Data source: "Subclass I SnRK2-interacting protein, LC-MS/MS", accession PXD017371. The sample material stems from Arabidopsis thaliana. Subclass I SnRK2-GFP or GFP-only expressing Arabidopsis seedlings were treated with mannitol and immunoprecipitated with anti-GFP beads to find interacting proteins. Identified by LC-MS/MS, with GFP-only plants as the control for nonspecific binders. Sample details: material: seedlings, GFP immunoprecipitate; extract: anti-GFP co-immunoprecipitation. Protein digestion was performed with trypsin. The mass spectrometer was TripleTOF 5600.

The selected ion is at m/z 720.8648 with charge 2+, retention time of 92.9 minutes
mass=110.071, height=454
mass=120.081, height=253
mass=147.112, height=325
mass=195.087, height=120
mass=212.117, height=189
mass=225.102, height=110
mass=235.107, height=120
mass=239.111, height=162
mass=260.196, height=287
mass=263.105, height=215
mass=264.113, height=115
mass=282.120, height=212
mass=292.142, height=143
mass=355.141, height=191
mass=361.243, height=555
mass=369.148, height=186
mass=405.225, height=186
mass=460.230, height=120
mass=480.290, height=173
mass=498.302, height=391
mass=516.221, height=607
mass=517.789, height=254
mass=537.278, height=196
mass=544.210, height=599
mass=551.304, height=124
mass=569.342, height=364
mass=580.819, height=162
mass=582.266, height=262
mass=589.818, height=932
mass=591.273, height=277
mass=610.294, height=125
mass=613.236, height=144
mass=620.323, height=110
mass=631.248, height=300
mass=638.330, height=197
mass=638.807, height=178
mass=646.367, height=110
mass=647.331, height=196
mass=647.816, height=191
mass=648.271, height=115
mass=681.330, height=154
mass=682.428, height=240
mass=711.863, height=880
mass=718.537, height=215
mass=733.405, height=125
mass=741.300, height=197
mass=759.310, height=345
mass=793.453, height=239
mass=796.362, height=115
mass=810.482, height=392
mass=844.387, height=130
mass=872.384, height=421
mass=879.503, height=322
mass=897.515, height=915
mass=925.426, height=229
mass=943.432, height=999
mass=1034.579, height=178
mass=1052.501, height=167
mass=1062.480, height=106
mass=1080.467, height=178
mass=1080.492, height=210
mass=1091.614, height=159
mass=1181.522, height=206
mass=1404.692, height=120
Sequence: FDSGHSQLAHTLK (very high, 99%)
PTMs: none
Molecular formula: C63H97N19O20
Calculated mass: 1439.7157 Da
Precursor error: -0.5 ppm
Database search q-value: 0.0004
Neutral mass: 1439.715 Da
Order not fixed by the main ion series: none
Peak identities:
110.07	imm H
120.08	imm F
147.11	y1
195.09	int(GH)
235.11	a2
260.20	y2
263.11	b2
282.12	int(SGH)
361.24	y3
480.29	y4-H2O
498.30	y4
516.22	a5
517.79	y9^2+
544.21	b5
569.34	y5
580.82	y11-H2O^2+
582.27	b11-H2O^2+
589.82	y11^2+
591.27	b11^2+
613.24	b6-H2O
631.25	b6
638.33	y12-H2O^2+
638.81	b12-H2O^2+
647.33	y12^2+
647.82	b12^2+
682.43	y6
711.86	precursor-H2O^2+
741.30	b7-H2O
759.31	b7
793.45	y7-NH3
810.48	y7
872.38	b8
879.50	y8-H2O
897.52	y8
925.43	b9-H2O
943.43	b9
1034.58	y9
1062.48	b10-H2O
1080.49	b10
1091.61	y10
1181.52	b11